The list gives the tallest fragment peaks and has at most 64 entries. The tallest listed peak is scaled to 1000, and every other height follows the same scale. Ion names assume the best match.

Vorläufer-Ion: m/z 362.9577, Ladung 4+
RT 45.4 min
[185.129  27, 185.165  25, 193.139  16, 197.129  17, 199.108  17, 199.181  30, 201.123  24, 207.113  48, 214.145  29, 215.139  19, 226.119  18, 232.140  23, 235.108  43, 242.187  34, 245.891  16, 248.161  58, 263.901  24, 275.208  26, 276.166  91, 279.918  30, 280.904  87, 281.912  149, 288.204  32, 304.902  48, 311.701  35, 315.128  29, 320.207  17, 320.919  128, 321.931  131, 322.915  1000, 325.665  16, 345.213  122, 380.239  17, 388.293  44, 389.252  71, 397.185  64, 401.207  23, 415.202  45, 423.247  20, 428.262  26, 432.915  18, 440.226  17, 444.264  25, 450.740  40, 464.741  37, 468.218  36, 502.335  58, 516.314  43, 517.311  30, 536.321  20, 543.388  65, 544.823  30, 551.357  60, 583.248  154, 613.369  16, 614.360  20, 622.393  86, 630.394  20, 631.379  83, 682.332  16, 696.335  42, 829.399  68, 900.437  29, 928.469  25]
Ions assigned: 235.108 is b4-NH3++ | 275.208 is y2 | 311.701 is y5++ | 388.293 is y3 | 397.185 is b3-H2O | 468.218 is b4-H2O | 551.357 is y4 | 583.248 is b5-H2O | 622.393 is y5 | 696.335 is b6-H2O
Match: EERADLIAYLKK (90%)
Elemental formula: C65H109N17O20; Calculated monoisotopic mass: 1447.8035 Da; Error: -1.2 ppm; Intensity explained: 16%; Bond coverage: 4 of 11; Taxon: Homo sapiens
Probably mixed in: KDHPFGFVAVPTK (4+, m/z 361.45): 248.161 is y2 | 345.213 is y3 | 682.332 is b6 | 829.399 is b7 | 928.469 is b8

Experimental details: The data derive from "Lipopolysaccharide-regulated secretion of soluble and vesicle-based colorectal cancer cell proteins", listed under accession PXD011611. Derived from Homo sapiens. Sample details: health: colorectal cancer. Digestion: trypsin. Precursors were fragmented using HCD; instrument: Q Exactive.